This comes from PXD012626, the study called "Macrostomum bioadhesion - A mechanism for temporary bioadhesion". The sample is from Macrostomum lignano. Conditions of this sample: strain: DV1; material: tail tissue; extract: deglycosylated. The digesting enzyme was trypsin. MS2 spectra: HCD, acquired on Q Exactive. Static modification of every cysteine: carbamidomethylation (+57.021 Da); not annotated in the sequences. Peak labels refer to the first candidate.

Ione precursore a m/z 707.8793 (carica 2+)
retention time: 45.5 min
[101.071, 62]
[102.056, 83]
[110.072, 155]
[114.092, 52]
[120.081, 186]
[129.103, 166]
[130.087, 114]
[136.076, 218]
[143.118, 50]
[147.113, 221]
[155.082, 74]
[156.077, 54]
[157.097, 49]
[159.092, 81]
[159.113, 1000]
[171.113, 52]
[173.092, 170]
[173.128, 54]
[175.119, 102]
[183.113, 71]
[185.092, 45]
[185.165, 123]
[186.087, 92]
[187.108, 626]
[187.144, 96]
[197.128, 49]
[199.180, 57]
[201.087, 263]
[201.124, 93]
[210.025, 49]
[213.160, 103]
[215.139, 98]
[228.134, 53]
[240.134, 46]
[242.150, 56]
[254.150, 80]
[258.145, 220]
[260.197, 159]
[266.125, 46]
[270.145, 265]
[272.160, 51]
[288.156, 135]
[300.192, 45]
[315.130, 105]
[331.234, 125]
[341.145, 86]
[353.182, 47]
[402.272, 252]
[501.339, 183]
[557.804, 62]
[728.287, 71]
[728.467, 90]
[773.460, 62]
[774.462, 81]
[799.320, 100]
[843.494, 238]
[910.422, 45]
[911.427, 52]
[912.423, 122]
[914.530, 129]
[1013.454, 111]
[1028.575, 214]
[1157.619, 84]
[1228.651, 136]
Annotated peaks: 102.06 = Imm-E; 129.10 = y1-H2O; 130.09 = y1-NH3; 143.12 = int VA-CO; 147.11 = y1; 159.11 = a2; 171.11 = int VA; 173.09 = int AE-CO; 185.17 = int IV-CO; 186.09 = int NA; 187.11 = b2; 201.09 = int AE; 213.16 = int IV; 228.13 = int NI; 240.13 = b3-H2O; 242.15 = int VAA; 258.15 = b3; 260.20 = y2; 315.13 = int AEN; 331.23 = y3; 402.27 = y4; 501.34 = y5; 728.47 = y7; 843.49 = y8; 914.53 = y9; 1028.58 = y10; 1157.62 = y11; 1228.65 = y12
Call: SVAENADNIVAALK
Match confidence: high
Modifications: none; Molecular formula: C60H103N17O22; Intensity explained: 62%; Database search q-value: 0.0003; Order taken from the database: S1-V2, N8-I9